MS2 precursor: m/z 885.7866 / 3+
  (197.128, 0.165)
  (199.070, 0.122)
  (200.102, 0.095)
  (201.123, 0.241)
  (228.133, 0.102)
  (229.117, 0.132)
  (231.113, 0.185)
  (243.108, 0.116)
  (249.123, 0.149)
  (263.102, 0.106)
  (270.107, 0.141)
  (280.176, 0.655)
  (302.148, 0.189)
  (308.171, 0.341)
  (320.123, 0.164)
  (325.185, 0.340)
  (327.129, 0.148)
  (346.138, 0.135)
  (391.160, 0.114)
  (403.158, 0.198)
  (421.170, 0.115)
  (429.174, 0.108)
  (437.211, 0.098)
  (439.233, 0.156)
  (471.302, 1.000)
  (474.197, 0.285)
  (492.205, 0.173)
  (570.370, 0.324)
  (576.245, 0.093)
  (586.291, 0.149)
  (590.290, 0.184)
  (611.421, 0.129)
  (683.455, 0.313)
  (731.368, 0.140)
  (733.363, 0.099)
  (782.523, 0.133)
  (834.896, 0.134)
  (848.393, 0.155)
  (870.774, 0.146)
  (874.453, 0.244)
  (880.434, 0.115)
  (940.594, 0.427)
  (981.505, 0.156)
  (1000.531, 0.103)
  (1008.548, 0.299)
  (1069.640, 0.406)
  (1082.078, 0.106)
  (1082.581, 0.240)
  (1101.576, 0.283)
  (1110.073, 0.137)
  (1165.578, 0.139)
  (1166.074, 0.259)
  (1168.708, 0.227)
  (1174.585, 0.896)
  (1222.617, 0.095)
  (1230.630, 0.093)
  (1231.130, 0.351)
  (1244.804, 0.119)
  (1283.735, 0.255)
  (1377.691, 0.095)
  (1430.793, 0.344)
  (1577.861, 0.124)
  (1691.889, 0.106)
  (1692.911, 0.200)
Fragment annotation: a2 = 280.176 | b2 = 308.171 | int. FEN = 391.160 | b3 = 437.211 | b9(2+) = 590.290 | b13(2+) = 834.896 | y7 = 874.453 | y16(2+) = 981.505 | y9 = 1101.576 | y18(2+) = 1110.073 | y19-H2O(2+) = 1165.578 | y19-NH3(2+) = 1166.074 | y19(2+) = 1174.585 | y20-NH3(2+) = 1222.617 | y10 = 1230.630 | y20(2+) = 1231.130 | y11 = 1377.691
First choice: H(cam)IEQELTRDVFENLC(cam)QALINR
Assignment confidence: favoured
Alternative assignments: (cam)-HIEQELTRDVFENLC(cam)QALINR (outside chance)
Organism: Phaeodactylum tricornutum | Measured neutral mass: 2654.338 Da
Likely interfering peptide: GDFTAFPVQNFFDVEGTVIVPAKR/3 at m/z 885.46, with b3 = 320.123 | b4 = 421.170 | y4 = 471.302 | b5 = 492.205 | y5 = 570.370 | y6 = 683.455 | y7 = 782.523 | y9 = 940.594 | y10 = 1069.640 | y11 = 1168.708 | y12 = 1283.735 | y13 = 1430.793 | y14 = 1577.861

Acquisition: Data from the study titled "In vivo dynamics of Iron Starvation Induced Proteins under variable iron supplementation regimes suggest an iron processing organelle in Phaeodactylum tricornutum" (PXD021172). Source organism: Phaeodactylum tricornutum. Recorded for this sample: material: cells. For digestion, trypsin was used. Acquisition was done on Q Exactive Plus.